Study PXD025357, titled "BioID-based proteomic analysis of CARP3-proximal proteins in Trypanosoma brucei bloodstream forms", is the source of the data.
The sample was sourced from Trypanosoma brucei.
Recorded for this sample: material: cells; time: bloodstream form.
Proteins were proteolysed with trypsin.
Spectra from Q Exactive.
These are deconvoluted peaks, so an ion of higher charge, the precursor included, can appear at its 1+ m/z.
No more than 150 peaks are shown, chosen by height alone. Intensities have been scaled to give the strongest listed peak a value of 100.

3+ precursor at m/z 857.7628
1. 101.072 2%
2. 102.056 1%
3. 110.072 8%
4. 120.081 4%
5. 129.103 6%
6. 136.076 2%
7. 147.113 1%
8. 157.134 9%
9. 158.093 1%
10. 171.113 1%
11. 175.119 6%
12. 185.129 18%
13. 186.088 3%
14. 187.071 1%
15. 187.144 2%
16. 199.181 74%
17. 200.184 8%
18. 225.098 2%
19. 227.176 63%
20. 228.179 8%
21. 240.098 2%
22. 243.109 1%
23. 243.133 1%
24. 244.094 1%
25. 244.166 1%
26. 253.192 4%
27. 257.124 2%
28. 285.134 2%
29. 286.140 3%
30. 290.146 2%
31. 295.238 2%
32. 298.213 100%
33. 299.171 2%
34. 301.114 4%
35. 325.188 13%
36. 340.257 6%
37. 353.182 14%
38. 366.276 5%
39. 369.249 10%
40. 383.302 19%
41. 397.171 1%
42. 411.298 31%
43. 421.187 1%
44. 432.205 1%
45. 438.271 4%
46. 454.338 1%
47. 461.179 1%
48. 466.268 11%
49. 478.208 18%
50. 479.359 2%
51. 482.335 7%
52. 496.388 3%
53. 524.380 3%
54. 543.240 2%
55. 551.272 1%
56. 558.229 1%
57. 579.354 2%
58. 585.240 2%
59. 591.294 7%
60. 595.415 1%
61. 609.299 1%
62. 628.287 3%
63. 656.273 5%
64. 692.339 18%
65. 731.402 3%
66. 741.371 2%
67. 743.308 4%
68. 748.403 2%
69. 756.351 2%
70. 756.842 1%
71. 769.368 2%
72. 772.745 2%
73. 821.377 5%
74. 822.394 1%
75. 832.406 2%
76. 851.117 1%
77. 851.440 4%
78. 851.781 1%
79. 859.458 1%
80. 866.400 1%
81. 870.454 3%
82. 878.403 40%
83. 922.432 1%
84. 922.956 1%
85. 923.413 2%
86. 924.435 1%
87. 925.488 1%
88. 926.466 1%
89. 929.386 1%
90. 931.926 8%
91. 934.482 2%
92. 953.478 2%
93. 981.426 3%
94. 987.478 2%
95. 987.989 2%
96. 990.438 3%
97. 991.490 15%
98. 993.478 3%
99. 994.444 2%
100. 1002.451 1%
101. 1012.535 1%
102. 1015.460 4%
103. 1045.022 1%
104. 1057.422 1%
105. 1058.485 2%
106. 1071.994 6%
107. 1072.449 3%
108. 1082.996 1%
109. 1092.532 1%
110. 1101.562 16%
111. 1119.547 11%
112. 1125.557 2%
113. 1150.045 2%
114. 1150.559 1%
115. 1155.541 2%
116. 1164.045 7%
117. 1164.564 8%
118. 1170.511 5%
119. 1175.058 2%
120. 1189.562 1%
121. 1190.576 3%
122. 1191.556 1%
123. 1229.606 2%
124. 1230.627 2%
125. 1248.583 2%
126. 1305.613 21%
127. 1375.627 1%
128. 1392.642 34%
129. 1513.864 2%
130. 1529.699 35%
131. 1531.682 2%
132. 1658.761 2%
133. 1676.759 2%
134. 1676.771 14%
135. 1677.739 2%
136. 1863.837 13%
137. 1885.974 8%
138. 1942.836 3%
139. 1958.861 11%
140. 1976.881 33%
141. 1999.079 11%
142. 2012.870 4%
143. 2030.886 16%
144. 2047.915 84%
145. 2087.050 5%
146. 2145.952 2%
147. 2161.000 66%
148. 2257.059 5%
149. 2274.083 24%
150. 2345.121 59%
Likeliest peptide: LIALLANGEFHSGEQLGETLGMS[Formyl]R (90%)
Mods: formylation on S23; Molecular formula: C111H179N31O37S; Intensity explained: 77%; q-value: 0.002; Source protein: Bifunctional ligase/repressor BirA (birA, P06709); Position in protein: 10-33; Organism: Escherichia coli; Precursor neutral mass: 2570.267 Da; Stretches of unproven order: G8-E9
Explained peaks: 101.072 Q immonium; 102.056 E immonium; 110.072 H immonium; 120.081 F immonium; 157.134 int IA-CO; 158.093 y1-NH3; 171.113 int LG; 175.119 y1; 185.129 int IA; 186.088 int AN; 187.071 int GE; 199.181 a2; 200.184 a2 iso1; 225.098 int HS; 227.176 b2; 228.179 b2 iso1; 243.109 int ANG; 285.134 int FH; 290.146 y2; 298.213 b3; 299.171 int LAN; 301.114 int NGE; 369.249 int ALLA; 383.302 a4; 411.298 b4; 421.187 y3; 461.179 y4-NH3; 478.208 y4; 496.388 a5; 524.380 b5; 551.272 y10-H2O++; 591.294 y5; 595.415 b6; 692.339 y6; 756.351 y14-H2O++; 756.842 y14-NH3++; 821.377 y7; 878.403 y8; 923.413 y17-NH3++; 931.926 y17++; 991.490 y9; 1015.460 y19-H2O++; 1071.994 y20-H2O++; 1119.547 y10; 1190.576 b23-NH3++; 1229.606 y23++; 1248.583 y11; 1305.613 y12; 1375.627 y13-NH3; 1392.642 y13; 1529.699 y14; 1658.761 y15-H2O; 1676.771 y15; 1958.861 y18-H2O; 1976.881 y18; 2030.886 y19-NH3; 2047.915 y19; 2161.000 y20; 2257.059 y21-NH3; 2274.083 y21; 2345.121 y22